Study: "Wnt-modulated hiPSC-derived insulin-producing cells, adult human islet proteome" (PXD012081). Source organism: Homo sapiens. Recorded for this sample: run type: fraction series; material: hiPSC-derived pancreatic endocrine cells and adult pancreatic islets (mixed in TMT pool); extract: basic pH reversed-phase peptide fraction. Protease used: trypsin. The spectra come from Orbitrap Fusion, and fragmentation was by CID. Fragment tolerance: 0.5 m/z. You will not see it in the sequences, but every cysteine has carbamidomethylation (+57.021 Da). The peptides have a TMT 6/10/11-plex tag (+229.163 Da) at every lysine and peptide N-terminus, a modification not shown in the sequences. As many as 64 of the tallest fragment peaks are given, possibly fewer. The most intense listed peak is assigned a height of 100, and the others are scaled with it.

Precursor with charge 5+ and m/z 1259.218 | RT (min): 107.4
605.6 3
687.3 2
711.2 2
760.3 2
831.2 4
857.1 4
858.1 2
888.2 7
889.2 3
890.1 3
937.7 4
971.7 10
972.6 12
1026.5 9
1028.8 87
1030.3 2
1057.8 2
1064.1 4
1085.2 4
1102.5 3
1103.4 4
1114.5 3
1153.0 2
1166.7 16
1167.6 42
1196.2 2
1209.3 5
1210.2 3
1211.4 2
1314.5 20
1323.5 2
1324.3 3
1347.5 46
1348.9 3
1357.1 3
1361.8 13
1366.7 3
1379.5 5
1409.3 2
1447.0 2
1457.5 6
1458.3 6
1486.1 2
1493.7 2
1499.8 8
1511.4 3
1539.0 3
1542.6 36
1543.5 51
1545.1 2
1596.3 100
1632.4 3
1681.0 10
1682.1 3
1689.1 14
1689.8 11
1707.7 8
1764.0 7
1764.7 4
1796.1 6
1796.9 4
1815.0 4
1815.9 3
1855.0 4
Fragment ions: -
Leading candidate: unassigned